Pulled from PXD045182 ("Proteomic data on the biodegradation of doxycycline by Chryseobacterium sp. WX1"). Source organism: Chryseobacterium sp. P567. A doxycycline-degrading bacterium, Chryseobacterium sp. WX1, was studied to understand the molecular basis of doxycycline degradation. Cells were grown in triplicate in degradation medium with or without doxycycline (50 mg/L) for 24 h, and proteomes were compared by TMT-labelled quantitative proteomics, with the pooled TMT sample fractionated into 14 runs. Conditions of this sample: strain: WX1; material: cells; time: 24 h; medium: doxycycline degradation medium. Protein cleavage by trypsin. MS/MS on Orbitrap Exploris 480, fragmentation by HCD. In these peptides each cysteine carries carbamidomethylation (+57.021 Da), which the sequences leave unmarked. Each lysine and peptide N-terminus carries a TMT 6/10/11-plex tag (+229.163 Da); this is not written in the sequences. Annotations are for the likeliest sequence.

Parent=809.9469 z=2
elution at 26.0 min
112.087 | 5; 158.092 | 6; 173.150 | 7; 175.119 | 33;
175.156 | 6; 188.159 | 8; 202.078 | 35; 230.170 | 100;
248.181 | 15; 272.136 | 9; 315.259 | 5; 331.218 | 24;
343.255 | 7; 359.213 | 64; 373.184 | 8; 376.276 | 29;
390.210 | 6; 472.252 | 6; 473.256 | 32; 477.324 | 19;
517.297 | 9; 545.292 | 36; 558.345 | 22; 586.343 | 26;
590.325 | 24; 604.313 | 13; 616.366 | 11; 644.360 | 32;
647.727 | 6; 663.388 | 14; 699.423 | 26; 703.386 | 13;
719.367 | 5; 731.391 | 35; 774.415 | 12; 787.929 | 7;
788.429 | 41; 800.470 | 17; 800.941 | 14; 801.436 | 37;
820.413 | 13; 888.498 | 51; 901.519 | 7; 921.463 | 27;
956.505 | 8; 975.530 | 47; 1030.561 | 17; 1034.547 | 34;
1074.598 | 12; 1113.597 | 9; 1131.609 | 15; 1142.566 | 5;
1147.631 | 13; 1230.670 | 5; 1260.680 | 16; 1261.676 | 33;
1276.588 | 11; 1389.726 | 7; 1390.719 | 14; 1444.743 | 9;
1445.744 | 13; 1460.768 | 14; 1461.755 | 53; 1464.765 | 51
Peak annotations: 376.28: y1, 477.32: y2, 663.39: y4, 888.50: y6, 975.53: y7, 1074.60: y8, 1260.68: y9, 359.21: b1, 545.29: b2, 644.36: b3, 731.39: b4, 956.51: b6, 1142.57: b8, 774.42: y5-NH3, 331.22: a1, 517.30: a2, 616.37: a3, 800.94: precursor-H2O++, 801.44: precursor-NH3++, 230.17: tag ion
What it could be: {"EWVSPQGETK": "99%"}
Formula: C67[13C]8H117N15[15N]2O22; Share of listed intensity explained: 44%; Bonds covered: 7 of 9; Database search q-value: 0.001; Neutral mass: 1617.879 Da; Residues whose order the peaks leave open: P5-Q6, G7-E8